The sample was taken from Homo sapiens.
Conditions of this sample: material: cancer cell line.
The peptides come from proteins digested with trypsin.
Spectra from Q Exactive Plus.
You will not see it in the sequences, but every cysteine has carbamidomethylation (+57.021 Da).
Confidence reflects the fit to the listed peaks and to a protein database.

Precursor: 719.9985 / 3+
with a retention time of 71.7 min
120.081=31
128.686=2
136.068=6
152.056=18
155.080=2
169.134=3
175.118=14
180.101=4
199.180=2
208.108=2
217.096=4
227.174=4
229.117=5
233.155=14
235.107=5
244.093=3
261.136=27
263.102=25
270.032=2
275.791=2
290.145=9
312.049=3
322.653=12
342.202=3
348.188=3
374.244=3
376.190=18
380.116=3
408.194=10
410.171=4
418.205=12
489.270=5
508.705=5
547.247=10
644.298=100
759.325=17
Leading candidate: FDLLFIM(ox)LDQM(ox)DPEQDR
Estimated probability: 99%
Alternatives: nothing close
Precursor mass error: -1.0 ppm
Matched intensity: 75%
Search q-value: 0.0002
Ions assigned: imm F at 120.08, y(1) at 175.12, LL-28 internal at 199.18, LL internal at 227.17, DL internal at 229.12, a(2) at 235.11, DQ internal at 244.09, b(2) at 263.10, y(2) at 290.15, y(5)^2 at 322.65, DLL internal at 342.20, a(3) at 348.19, LLF internal at 374.24, b(3) at 376.19, FIM(ox) internal at 408.19, y(3) at 418.21, b(4) at 489.27, y(8)-18^2 at 508.71, y(4) at 547.25, y(5) at 644.30, y(6) at 759.33